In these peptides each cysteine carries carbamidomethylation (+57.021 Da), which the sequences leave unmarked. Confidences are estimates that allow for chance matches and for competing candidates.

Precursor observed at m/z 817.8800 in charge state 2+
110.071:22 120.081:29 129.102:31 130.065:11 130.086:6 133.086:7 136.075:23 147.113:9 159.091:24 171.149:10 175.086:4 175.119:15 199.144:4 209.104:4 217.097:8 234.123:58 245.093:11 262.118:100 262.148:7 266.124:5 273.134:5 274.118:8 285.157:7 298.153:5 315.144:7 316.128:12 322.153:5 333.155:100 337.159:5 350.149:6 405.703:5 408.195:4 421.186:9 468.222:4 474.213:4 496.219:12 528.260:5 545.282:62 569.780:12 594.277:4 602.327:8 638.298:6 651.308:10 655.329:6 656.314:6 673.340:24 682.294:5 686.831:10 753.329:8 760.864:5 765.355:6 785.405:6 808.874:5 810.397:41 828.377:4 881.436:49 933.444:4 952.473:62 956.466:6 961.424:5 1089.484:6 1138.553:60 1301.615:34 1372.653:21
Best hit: NFAYWAAHQPWSR as its M+1 isotope
Estimated confidence: 0.90
Molecular formula: C78H100N22O18 | Share of listed intensity explained: 85% | Protein: Bone marrow proteoglycan (PRG2, P13727) | Protein positions: 181-193 | Taxon: Homo sapiens | Residues the ladder does not order: N1-F2, P10-W11
Ions assigned: b2+ (262.118) | b3+ (333.155) | y4+ (545.282) | y8+ (952.473) | y9+ (1138.553) | a2+ (234.123) | y7+ (881.436) | y6+ (810.397) | y10+ (1301.615) | imm(F) (120.081) | y5+ (673.340) | imm(W) (159.091) | imm(Y) (136.075) | imm(H) (110.071) | y11+ (1372.653) | y1+ (175.119) | y9++ (569.780) | b3-NH3+ (316.128) | b4+ (496.219) | b2-NH3+ (245.093) | y10++ (651.308) | y11++ (686.831) | AYW internal (421.186) | WS internal (274.118) | b6+ (753.329) | y2+ (262.148) | b3-H2O+ (315.144) | b9+ (1089.484) | y5-NH3+ (656.314) | y5-H2O+ (655.329) | YW internal (350.149) | y4-NH3+ (528.260) | HQ internal (266.124) | b8+ (961.424) | b5+ (682.294) | y6++ (405.703) | precursor-NH3++ (808.874) | AHQ internal (337.159) | YW-CO internal (322.153) | AH internal (209.104) | y8-NH3++ (468.222)

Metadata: Sample: Homo sapiens. Conditions of this sample: material: urine; clinical group: healthy; extract: protein fraction (ultrafiltration retentate, digested); fraction: fraction 7-9; method: LC-MS/MS, Q Exactive. Fragmentation was carried out by HCD.